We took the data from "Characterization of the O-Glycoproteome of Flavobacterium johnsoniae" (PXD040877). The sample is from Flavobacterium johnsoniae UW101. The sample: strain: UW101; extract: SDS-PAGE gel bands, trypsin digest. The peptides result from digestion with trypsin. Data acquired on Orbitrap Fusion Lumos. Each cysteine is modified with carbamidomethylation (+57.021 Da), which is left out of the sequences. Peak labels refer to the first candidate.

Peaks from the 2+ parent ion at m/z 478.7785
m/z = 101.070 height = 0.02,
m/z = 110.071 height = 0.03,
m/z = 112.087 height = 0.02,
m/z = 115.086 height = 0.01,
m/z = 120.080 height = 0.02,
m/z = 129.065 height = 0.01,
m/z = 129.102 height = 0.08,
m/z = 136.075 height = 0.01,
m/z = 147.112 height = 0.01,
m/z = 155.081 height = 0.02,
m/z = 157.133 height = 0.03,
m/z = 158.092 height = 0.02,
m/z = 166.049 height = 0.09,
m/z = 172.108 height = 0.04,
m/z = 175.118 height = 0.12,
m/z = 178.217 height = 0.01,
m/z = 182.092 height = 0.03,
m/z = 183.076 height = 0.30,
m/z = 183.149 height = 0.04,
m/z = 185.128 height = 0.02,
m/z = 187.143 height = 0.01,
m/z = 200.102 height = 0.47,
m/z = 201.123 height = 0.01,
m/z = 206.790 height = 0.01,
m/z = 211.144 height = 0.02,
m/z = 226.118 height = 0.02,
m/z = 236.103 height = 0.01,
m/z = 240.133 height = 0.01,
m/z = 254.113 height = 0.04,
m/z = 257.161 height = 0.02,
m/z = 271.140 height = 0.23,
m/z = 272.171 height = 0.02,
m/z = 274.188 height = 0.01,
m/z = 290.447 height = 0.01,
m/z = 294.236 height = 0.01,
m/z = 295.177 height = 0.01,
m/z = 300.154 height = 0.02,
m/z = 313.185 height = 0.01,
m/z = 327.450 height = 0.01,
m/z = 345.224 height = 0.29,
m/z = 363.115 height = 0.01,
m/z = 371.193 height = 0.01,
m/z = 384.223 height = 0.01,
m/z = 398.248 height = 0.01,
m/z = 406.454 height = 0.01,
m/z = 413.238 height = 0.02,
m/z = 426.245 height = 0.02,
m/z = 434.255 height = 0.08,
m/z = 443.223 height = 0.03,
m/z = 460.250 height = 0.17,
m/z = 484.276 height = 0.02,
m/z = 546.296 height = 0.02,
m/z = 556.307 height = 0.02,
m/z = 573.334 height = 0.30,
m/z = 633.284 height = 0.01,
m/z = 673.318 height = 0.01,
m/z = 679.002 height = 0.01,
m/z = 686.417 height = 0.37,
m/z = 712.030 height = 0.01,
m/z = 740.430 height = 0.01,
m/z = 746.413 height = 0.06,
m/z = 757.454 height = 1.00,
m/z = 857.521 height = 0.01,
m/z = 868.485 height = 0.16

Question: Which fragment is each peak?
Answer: y7 = 757.454, b2 = 200.102, y6 = 686.417, b2-NH3 = 183.076, y5 = 573.334, y3 = 345.224, b3 = 271.140, y4 = 460.250, y8-NH3 = 868.485, y1 = 175.118, y8-H2O^2 = 434.255, a2 = 172.108, b3-NH3 = 254.113, internal AL-CO = 157.133, y4-NH3 = 443.223, b2-H2O = 182.092, imm(Q) = 101.070, y1-NH3 = 158.092, y2-NH3 = 257.161, internal AL = 185.128, imm(R-NH3) = 112.087, internal LDA = 300.154, y5-NH3 = 556.307, internal ALLD = 413.238, b4 = 384.223, y2 = 274.188, y7-NH3 = 740.430, internal QAL = 313.185

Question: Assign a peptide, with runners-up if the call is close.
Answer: AQALLDAVR
Reliability: 99%

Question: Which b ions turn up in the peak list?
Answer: b2, b3 and b4.

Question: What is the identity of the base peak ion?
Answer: Peak at m/z 757.454, assigned y7: the last 7 residues (ALLDAVR), charge 1+.

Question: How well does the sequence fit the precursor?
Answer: The calculated value is m/z 478.7798, and the resulting error is -2.7 ppm.